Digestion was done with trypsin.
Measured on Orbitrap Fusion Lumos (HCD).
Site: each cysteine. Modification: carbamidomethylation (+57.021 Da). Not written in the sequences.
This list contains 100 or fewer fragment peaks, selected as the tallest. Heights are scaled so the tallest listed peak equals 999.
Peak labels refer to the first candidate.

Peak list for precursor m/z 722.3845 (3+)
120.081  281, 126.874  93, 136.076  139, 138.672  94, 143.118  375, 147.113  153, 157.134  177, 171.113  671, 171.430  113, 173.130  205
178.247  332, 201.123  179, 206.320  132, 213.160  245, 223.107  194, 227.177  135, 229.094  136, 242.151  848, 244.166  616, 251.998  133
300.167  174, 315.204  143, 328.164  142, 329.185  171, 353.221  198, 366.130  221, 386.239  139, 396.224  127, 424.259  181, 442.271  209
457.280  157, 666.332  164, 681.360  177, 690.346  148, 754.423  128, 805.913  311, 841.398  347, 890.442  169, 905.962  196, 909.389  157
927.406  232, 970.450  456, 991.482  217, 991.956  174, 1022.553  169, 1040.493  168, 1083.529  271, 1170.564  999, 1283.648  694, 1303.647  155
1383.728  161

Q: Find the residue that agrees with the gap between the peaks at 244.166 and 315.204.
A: The residue matching the gap of 71.038 is alanine (A), residue mass 71.037.

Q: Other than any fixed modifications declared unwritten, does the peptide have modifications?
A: No, nothing to report.

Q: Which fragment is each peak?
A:
y1 147.113
y2 244.166
y3 315.204
y4 386.239
y5 457.280
y7 681.360
y8 841.398
y9 970.450
y10 1083.529
y11 1170.564
y12 1283.648
y16++ 805.913
y18++ 905.962
b2 171.113
b3 242.151
b5 442.271
b18++ 890.442
b5-H2O 424.259
a2 143.118
IS-CO internal 173.130
IS internal 201.123
VL internal 213.160
GGN internal 229.094
GGNV internal 328.164

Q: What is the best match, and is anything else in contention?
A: {"GLAISLGGNVLSLECSHAAAPK": "near certain, 99%"}

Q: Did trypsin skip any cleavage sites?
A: Zero missed sites.